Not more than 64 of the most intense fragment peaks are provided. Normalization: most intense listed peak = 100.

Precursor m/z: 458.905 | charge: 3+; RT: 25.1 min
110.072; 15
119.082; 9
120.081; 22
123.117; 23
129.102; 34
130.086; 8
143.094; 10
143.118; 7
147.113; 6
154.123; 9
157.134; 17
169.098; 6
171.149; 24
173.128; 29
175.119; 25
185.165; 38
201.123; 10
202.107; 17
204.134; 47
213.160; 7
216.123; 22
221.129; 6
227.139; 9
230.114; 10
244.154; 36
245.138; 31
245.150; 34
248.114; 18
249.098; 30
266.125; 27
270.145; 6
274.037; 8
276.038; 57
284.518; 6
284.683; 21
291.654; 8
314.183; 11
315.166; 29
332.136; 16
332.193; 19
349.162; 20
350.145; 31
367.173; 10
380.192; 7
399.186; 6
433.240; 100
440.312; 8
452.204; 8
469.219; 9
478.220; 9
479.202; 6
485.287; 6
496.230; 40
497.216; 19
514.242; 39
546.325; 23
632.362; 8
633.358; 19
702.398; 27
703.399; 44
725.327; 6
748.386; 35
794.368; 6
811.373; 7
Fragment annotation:
ion	m/z
y(1) +K	147.11
y(2) +G	204.13
y(3) +Q	332.19
y(4) +T	433.24
y(5) +L	546.33
y(6) +S	633.36
y(7) +D	748.39
b(2) +QH	266.13
b(3) +T	367.17
b(4) +F	514.24
y(1)-H2O	129.10
y(1)-NH3	130.09
y(3)-H2O	314.18
y(3)-NH3	315.17
b(2)-H2O	248.11
b(2)-NH3	249.10
b(3)-H2O	349.16
b(3)-NH3	350.15
b(4)-H2O	496.23
b(4)-NH3	497.22
b(6)-NH3	725.33
b(7)-H2O	811.37
int SL-CO	173.13
int SL	201.12
int TQ	230.11
H immonium	110.07
F immonium	120.08
What it could be:
- QHTFIDSLTQGK, 99%
Modifications: none
Monoisotopic mass: 1373.6939 Da
Explained intensity: 53%
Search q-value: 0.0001
Species: Mus musculus
Order taken from the database: Q1-H2

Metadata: The material is from Mus musculus. The sample: strain: NIH3T3; material: cell lysate; extract: biotinylated 20(S)-hydroxycholesterol probe pulldown. The peptides come from proteins digested with trypsin. The peptide ions were fragmented by HCD.